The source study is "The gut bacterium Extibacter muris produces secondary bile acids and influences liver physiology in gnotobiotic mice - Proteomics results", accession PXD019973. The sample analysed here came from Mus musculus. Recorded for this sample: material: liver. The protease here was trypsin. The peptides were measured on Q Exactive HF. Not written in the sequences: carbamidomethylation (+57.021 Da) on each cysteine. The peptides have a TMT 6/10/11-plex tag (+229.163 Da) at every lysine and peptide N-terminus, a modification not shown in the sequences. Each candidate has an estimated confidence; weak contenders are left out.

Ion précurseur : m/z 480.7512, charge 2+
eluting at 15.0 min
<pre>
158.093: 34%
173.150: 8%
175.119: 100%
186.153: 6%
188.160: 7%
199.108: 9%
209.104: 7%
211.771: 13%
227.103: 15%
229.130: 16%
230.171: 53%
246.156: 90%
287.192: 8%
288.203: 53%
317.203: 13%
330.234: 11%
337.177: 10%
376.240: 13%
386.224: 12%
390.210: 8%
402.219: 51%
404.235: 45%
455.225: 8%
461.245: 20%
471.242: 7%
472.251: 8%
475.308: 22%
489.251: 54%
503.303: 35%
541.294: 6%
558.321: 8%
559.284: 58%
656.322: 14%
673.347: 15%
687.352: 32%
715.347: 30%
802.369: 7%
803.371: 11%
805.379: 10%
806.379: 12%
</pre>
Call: GDSPEAR
Probability: 99%
Monoisotopic mass: 959.4875 Da
Precursor error: +0.3 ppm
Bond coverage: 5 of 6
From protein: Vinculin (Vcl, Q64727)
Organism: Mus musculus
Measured neutral mass: 959.488 Da
Order not fixed by the main ion series: P4-E5
Labelled peaks: y1-NH3 = 158.093, y1 = 175.119, PE-CO internal = 199.108, PE internal = 227.103, y2-NH3 = 229.130, whole tag = 230.171, y2 = 246.156, b1 = 287.192, b2 = 402.219, y4-NH3 = 455.225, b3-H2O = 471.242, y4 = 472.251, b3 = 489.251, y5 = 559.284, a5 = 687.352, b5 = 715.347